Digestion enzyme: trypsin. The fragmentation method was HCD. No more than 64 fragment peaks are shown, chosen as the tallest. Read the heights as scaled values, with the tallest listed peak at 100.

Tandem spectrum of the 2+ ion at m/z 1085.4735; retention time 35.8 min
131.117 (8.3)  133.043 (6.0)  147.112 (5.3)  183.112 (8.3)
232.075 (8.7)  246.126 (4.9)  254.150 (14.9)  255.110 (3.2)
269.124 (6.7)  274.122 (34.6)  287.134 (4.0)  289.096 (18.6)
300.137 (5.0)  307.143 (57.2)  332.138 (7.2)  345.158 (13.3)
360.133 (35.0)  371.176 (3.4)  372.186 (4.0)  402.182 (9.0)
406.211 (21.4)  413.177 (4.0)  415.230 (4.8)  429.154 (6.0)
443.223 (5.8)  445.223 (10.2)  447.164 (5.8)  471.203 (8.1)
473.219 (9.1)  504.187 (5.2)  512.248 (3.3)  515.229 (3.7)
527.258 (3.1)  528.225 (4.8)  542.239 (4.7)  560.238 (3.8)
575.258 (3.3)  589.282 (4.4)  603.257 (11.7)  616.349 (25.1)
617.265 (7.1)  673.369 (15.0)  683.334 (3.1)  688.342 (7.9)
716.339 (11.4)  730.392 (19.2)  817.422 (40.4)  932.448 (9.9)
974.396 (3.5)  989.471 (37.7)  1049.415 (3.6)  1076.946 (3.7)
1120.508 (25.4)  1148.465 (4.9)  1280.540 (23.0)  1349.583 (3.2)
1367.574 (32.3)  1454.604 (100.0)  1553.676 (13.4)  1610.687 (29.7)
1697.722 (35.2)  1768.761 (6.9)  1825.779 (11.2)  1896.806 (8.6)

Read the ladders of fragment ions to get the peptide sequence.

Precursor (2+) at m/z 1085.4735: neutral mass 2168.932 Da.

y fragments, read from the C-terminus, starting with one water and one proton (19.018):
y1 147.112: +128.094 = K
y2 307.143: +160.031 = C(+57.02)
y3 406.211: +99.068 = V
y5 616.349: +210.138 = a gap, perhaps L/I + P
y6 673.369: +57.020 = G
y7 730.392: +57.023 = G
y8 817.422: +87.030 = S
y9 932.448: +115.026 = D
y10 989.471: +57.023 = G
y11 1120.508: +131.037 = M
y12 1280.540: +160.032 = C(+57.02)
y13 1367.574: +87.034 = S
y14 1454.604: +87.030 = S
y15 1553.676: +99.072 = V
y16 1610.687: +57.011 = G
y17 1697.722: +87.035 = S
y18 1768.761: +71.039 = A
y19 1825.779: +57.018 = G
y20 1896.806: +71.027 = A
Going from the last y ion to the whole peptide (MH+): 273.13 = a gap, perhaps C(+57.02) + L/I

b ladder as read from the N-terminus, with a proton (1.007) as the base:
b2 274.122: +273.115 = a gap, perhaps C(+57.02) + L/I, or S + W
b3 345.158: +71.036 = A
b4 402.182: +57.024 = G
b5 473.219: +71.037 = A
b7 617.265: +144.046 = a gap, perhaps G + S
b8 716.339: +99.074 = V

Result: (273.115 Da)AGASGVSSC[Carbamidomethyl]MGDSGG(210.138 Da)VC[Carbamidomethyl]K, incomplete where a mass is shown.

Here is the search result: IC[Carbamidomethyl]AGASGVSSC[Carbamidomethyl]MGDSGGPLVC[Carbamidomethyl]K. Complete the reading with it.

273.115 Da is IC[Carbamidomethyl], whose residues add up to 273.115.
210.138 Da is PL, whose residues add up to 210.137.
Whole peptide: calculated 2168.932 Da, measured 2168.932.

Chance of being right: 99%
Peaks accounted for: y(1) at 147.11 | y(2) at 307.14 | y(3) at 406.21 | y(5) at 616.35 | y(6) at 673.37 | y(7) at 730.39 | y(8) at 817.42 | y(9) at 932.45 | y(10) at 989.47 | y(11) at 1120.51 | y(12) at 1280.54 | y(13) at 1367.57 | y(14) at 1454.60 | y(15) at 1553.68 | y(16) at 1610.69 | y(17) at 1697.72 | y(18) at 1768.76 | y(19) at 1825.78 | y(20) at 1896.81 | b(2) at 274.12 | b(3) at 345.16 | b(4) at 402.18 | b(5) at 473.22 | b(7) at 617.27 | b(8) at 716.34 | b(6)-H2O at 542.24 | a(2) at 246.13 | a(5) at 445.22 | a(8) at 688.34 | internal-C[Carbamidomethyl]A at 232.08 | internal-AGAS at 287.13 | internal-C[Carbamidomethyl]AG at 289.10 | internal-C[Carbamidomethyl]AGA at 360.13 | immonium C(cam) at 133.04